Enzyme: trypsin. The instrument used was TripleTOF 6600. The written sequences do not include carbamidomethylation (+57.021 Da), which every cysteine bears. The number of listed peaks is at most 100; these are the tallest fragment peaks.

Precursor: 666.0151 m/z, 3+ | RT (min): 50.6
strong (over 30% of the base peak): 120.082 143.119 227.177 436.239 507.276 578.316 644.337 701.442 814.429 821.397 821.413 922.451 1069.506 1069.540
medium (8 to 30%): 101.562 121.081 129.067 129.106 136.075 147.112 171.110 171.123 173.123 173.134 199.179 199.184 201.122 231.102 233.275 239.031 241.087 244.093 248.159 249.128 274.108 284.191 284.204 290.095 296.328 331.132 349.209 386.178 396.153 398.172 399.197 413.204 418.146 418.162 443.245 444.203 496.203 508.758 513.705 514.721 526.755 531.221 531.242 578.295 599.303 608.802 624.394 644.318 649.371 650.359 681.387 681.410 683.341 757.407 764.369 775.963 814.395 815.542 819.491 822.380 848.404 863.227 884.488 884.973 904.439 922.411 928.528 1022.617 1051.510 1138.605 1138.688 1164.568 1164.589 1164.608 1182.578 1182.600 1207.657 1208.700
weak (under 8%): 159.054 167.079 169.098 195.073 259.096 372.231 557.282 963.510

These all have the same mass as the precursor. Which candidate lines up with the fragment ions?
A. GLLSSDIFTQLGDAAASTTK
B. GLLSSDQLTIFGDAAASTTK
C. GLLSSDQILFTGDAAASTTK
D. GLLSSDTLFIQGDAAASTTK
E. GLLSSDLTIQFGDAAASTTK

Option C.

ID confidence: 0.99
Peak annotations:
ion	m/z
immonium F	120.082
a2	143.119
y1	147.112
b2	171.110
internal-LL-28	199.179
internal-LS	201.122
internal-LL	227.177
internal-DQ	244.093
y2	248.159
internal-TGD	274.108
b3	284.191
internal-SSD	290.095
y3	349.209
internal-SSDQ	418.162
y4	436.239
internal-SDQI	444.203
y5	507.276
y11-17^2+	526.755
y6	578.316
y7	649.371
b7-18	683.341
y8	764.369
b8	814.429
y9	821.397
y17-17^2+	848.404
y10-18	904.439
y10	922.451
y11-18	1051.510
y11	1069.506
y12-18	1164.589
y12	1182.600